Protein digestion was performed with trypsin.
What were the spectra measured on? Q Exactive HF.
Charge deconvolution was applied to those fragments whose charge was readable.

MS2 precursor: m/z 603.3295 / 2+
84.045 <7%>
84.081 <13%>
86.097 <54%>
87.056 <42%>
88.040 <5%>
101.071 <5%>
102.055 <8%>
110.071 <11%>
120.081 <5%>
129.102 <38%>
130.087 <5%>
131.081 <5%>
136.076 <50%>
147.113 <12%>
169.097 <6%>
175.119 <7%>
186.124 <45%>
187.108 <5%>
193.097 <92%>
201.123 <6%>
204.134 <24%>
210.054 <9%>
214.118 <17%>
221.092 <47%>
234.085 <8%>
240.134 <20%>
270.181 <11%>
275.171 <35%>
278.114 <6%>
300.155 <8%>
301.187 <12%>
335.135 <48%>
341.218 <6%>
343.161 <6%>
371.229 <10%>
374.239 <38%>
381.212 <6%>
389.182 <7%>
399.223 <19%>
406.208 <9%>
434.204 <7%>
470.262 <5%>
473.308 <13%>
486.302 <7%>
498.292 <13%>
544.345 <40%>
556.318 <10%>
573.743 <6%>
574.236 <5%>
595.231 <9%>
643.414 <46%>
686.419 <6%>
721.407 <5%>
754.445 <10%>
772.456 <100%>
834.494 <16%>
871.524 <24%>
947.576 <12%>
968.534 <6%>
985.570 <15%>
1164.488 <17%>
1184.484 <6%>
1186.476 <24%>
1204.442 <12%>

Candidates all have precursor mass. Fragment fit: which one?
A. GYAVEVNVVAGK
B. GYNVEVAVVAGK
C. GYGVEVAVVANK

The answer is B. Number of matched b and y ions: 8 for A, 13 for B and 5 for C.

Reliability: almost certain, 99%
Assigned peaks: E-H2O immonium (84.045), K-NH3 immonium (84.081), N immonium (87.056), E immonium (102.055), y1-H2O (129.102), y1-NH3 (130.087), Y immonium (136.076), y1 (147.113), y2-H2O (186.124), y2-NH3 (187.108), a2 (193.097), y2 (204.134), internal NV (214.118), b2 (221.092), internal VAV (270.181), y3 (275.171), internal YN (278.114), internal EVA (300.155), b3 (335.135), internal AVVA (341.218), internal NVE (343.161), y4 (374.239), internal VEVA (399.223), a4 (406.208), b4 (434.204), y5 (473.308), y6 (544.345), y7 (643.414), y8-H2O (754.445), y8 (772.456), y9 (871.524), y10-NH3 (968.534), y10 (985.570)